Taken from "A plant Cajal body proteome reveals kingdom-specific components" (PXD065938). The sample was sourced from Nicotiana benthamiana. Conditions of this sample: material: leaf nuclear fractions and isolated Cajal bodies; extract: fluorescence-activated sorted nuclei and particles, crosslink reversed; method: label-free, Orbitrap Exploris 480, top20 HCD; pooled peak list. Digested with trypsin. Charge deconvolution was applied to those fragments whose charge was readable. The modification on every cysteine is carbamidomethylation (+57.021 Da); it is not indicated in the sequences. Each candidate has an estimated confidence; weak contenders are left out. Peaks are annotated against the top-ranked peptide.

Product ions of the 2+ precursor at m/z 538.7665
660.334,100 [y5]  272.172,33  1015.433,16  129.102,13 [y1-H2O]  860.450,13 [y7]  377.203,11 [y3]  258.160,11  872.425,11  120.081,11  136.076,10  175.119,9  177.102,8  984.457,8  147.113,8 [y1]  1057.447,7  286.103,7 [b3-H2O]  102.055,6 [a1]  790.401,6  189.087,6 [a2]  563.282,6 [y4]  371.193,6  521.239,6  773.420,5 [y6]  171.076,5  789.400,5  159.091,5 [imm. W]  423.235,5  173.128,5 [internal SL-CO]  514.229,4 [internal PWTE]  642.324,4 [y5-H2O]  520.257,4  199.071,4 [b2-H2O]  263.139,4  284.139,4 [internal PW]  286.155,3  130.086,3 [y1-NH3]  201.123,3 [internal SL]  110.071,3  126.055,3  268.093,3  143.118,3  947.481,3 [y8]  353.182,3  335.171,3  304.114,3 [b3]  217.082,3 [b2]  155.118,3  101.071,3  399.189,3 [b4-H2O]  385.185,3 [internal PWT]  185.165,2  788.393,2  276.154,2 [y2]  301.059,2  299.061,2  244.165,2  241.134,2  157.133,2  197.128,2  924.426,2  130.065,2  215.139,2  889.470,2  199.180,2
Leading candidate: ESSLPWTEK - firm
Elemental formula: C48H73N11O17; Calculated mass: 1075.5186 Da; Intensity explained: 51%; Backbone bonds with an ion: 8 of 8; Order not fixed by the main ion series: none